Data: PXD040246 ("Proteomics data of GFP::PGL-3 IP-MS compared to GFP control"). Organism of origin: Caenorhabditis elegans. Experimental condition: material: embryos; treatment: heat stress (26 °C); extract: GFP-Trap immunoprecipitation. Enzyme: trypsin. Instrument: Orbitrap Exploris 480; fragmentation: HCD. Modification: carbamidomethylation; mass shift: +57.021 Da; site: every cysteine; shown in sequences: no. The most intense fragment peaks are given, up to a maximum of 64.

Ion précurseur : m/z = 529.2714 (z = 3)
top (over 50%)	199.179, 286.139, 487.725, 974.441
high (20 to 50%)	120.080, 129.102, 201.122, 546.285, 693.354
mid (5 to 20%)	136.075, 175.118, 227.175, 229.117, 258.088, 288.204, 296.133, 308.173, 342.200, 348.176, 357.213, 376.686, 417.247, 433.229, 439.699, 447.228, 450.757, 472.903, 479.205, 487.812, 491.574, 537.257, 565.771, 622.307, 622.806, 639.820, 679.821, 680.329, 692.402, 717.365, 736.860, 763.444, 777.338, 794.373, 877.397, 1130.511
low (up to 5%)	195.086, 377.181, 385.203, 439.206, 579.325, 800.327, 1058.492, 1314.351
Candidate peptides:
1. LGHDKENVFEELR - very high, 99%
Modifications: none
Elemental formula: C69H108N20O23
Monoisotopic mass: 1584.7896 Da
Mass error: +1.7 ppm
Intensity explained: 22%
Bonds covered: 9 of 12
Measured neutral mass: 1584.792 Da
Stretches of unproven order: G2-H3, D4-E6
Ions assigned: y_5 (693.354); y_4 (546.285); imm F (120.080); y_1 (175.118); y_2 (288.204); b_6 (680.329); y_12(2+) (736.860); y_12(3+) (491.574); b_8(2+) (447.228); y_10(2+) (639.820); y_3 (417.247); b_7 (794.373); b_7-NH3 (777.338); b_3 (308.173)